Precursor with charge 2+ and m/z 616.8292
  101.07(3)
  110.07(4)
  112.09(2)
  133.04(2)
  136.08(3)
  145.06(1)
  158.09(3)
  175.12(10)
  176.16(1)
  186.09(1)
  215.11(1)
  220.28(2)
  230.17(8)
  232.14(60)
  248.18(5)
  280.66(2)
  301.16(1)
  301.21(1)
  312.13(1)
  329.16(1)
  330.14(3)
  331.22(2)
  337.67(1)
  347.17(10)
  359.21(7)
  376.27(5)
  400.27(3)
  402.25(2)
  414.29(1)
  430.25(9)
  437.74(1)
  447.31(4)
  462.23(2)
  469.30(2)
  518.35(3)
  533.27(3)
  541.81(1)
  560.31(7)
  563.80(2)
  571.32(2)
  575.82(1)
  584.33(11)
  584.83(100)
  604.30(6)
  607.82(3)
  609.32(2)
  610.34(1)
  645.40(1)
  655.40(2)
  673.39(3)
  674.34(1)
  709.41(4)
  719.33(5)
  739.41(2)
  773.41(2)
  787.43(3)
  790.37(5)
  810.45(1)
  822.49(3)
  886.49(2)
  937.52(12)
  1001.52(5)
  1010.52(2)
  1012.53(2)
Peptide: [+229.1629]-EAPM[+15.9949]VIN[+0.9840]GR
Posterior probability: 0.99
Could also be: none in contention
Formula: C49[13C]4H90N13[15N]O17S
Monoisotopic mass: 1231.6434 Da
Source protein: Pyruvate:ferredoxin oxidoreductase (nifJ, A0ABX6NC80)
Observed mass: 1231.644 Da
Annotated peaks:
imm. R-NH3 112.09
y1-NH3 158.09
y1 175.12
y2-NH3 215.11
cleaved tag 230.17
y2 232.14
y3-H2O 329.16
y3-NH3 330.14
a1 331.22
y3 347.17
b1 359.21
a2 402.25
b2 430.25
parent-CH4SO^2 584.83
parent-H2O^2 607.82
b4-CH4SO 610.34
b4 674.34
b5-CH4SO 709.41
y7-CH4SO 739.41
b5 773.41
y8-CH4SO 810.45
b6-CH4SO 822.49
b6 886.49
b7-CH4SO 937.52
b7 1001.52

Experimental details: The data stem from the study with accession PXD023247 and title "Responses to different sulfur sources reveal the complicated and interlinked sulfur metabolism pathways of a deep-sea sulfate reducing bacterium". Species sampled: Oceanidesulfovibrio marinus. Sample conditions: run type: fraction series; strain: CS1; material: cells. Protease used: trypsin. How were the spectra acquired? On Q Exactive Plus, using HCD.